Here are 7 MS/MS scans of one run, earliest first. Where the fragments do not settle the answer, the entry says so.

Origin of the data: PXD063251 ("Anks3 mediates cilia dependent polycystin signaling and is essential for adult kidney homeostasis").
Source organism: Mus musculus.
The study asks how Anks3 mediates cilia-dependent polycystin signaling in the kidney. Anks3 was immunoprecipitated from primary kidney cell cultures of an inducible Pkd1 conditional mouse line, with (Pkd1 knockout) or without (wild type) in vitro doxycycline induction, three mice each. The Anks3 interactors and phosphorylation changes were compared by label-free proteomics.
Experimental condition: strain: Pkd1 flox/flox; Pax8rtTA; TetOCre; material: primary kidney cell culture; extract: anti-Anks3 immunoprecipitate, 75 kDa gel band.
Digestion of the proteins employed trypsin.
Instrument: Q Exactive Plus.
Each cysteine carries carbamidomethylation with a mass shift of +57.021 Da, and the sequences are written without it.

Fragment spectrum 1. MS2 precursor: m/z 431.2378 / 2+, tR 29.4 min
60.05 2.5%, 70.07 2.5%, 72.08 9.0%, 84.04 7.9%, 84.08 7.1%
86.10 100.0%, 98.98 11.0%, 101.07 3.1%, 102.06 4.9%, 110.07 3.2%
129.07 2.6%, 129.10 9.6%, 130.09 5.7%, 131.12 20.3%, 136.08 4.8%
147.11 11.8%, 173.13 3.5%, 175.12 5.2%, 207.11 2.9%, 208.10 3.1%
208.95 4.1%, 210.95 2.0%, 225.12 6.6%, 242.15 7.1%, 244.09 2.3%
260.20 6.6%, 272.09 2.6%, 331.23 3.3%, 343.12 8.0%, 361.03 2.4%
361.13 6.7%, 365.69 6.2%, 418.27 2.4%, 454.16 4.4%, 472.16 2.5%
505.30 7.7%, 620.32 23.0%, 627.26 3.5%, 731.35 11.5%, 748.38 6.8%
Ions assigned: 60.05 immonium S, 84.04 immonium Q-NH3, 84.08 immonium K-NH3, 86.10 immonium L/I, 101.07 immonium Q, 129.10 y1-H2O, 130.09 y1-NH3, 147.11 y1, 225.12 b2-NH3, 242.15 b2, 244.09 QD internal, 260.20 y2, 331.23 y3, 361.13 DSSA internal, 365.69 y7-H2O²⁺, 418.27 y4, 505.30 y5, 620.32 y6, 731.35 y7-NH3, 748.38 y7
Peptide: LQDSSAIK - almost certain

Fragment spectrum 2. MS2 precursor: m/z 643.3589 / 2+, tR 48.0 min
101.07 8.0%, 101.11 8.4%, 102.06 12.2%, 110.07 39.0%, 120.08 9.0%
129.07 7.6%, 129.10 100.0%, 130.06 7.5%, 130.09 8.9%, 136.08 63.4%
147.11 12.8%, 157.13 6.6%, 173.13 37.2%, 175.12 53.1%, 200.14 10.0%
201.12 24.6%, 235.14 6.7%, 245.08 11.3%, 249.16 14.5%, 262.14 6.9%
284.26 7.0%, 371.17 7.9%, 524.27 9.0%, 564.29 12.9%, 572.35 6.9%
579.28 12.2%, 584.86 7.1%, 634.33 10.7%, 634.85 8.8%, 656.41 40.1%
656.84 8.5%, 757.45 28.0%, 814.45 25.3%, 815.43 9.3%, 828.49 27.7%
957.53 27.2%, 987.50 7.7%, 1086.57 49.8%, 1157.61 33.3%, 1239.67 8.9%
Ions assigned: 101.11 a1, 102.06 immonium E, 175.12 y1, 200.14 b2, 634.85 parent-NH3²⁺, 656.41 y6, 757.45 y7, 828.49 y8, 957.53 y9, 1086.57 y10, 1157.61 y11
Peptide: KAEEATPVTALR - almost certain

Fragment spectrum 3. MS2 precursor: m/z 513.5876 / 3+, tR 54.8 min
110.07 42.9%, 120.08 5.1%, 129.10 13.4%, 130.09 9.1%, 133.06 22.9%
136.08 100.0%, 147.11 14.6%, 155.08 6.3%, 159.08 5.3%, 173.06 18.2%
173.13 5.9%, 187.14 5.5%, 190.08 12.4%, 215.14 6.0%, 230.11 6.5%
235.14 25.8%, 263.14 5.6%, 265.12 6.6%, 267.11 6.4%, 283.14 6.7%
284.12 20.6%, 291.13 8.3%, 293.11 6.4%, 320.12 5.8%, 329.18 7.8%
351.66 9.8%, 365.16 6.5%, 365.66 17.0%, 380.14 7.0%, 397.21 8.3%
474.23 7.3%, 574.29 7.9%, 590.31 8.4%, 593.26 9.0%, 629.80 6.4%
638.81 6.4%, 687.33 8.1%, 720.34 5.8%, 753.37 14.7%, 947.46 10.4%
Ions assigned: 110.07 immonium H, 129.10 y1-H2O, 130.09 y1-NH3, 136.08 immonium Y, 147.11 y1, 235.14 a2, 263.14 b2, 265.12 YE-CO internal, 293.11 YE internal, 380.14 YES internal, 474.23 y9²⁺, 574.29 y11²⁺, 590.31 y6, 629.80 y12-H2O²⁺, 638.81 y12²⁺, 720.34 y13²⁺, 753.37 y7, 947.46 y9
Peptide: VYESIGHYGGETVK - almost certain

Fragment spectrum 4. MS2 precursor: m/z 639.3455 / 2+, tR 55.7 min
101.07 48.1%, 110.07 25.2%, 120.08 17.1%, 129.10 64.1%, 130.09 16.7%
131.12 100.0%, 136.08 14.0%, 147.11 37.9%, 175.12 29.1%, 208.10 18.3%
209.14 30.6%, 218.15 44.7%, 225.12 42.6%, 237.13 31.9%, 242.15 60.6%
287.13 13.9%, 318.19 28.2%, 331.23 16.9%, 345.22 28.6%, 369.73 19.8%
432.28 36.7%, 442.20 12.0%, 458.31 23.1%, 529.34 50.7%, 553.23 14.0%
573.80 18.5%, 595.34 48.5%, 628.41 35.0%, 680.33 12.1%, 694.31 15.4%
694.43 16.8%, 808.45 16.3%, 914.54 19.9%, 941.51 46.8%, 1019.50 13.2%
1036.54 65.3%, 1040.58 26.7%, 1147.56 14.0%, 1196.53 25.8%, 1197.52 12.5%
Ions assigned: 101.07 immonium Q, 129.10 y1-H2O, 130.09 y1-NH3, 136.08 immonium Y, 147.11 y1, 218.15 y2, 225.12 b2-NH3, 242.15 b2, 331.23 y3, 432.28 y4, 442.20 NNNV internal, 573.80 y10-H2O²⁺, 595.34 y5, 808.45 y7, 1019.50 y9-NH3, 1036.54 y9, 1147.56 y10-NH3
Peptide: LQNNNVYTIAK - almost certain

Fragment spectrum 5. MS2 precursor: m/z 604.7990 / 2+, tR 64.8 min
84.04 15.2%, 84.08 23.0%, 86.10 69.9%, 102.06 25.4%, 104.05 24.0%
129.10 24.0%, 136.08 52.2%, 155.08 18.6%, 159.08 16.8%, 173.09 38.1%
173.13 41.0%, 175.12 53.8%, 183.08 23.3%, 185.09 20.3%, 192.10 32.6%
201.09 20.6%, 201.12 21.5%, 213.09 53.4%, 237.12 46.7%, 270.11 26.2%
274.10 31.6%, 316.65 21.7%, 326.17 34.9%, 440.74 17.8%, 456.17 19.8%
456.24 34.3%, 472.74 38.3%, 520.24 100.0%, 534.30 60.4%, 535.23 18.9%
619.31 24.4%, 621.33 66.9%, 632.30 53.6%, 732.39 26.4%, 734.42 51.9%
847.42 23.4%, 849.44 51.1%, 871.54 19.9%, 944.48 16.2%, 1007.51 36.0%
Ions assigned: 84.04 immonium E-H2O, 84.08 immonium K-NH3, 86.10 immonium L/I, 102.06 immonium E, 104.05 immonium M, 129.10 y1-H2O, 136.08 immonium Y, 237.12 a2, 326.17 PDI internal, 440.74 y8-CH4SO²⁺, 456.24 y4-CH4SO, 472.74 y8²⁺, 520.24 y4, 619.31 y5, 732.39 y6, 847.42 y7, 944.48 y8
Peptide: YTPDIVPM[+15.9949]EK - highly likely
Apparently also in the isolation window: EASADLSPYVR (2+, m/z 604.30): 175.12 y1, 201.09 b2, 534.30 y4, 621.33 y5, 734.42 y6, 849.44 y7, 1007.51 y9

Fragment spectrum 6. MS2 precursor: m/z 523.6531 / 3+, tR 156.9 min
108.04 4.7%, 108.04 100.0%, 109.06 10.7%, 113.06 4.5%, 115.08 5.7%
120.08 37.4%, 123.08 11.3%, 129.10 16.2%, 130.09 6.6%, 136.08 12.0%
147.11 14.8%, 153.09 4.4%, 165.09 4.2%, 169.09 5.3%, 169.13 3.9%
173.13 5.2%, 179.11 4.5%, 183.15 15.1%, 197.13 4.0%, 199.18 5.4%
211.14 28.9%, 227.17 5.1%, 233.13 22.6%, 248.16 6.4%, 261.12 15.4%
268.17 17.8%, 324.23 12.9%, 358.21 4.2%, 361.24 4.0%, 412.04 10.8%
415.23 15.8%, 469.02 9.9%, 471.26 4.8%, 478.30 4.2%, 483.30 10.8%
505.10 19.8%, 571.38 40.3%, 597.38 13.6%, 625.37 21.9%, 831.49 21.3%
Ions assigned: 120.08 immonium F, 129.10 y1-H2O, 130.09 y1-NH3, 136.08 immonium Y, 147.11 y1, 248.16 y2, 268.17 PVA internal, 324.23 PLI internal, 361.24 y3, 415.23 b4, 471.26 IPYP internal, 478.30 PVAPL internal, 571.38 y5, 597.38 a6, 625.37 b6, 831.49 y7
Peptide: FPVAPLIPYPLITK - almost certain

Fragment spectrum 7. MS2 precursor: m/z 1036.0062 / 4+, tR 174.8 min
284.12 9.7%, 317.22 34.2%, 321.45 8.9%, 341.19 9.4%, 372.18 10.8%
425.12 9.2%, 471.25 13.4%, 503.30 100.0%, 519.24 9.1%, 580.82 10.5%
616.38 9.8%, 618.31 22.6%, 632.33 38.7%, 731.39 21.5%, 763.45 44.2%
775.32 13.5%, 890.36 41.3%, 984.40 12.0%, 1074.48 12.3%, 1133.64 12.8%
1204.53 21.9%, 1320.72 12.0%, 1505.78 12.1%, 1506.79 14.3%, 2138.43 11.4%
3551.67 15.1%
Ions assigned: 284.12 PGE internal, 317.22 y3, 372.18 IEE internal, 503.30 y4, 616.38 y5, 632.33 b5, 731.39 b6, 763.45 y6, 1133.64 y9, 1505.78 y12
Peptide: FIIEEVPGEFTQDDLAEDDVM[+15.9949]LLDAWEQIFIWIGK - about even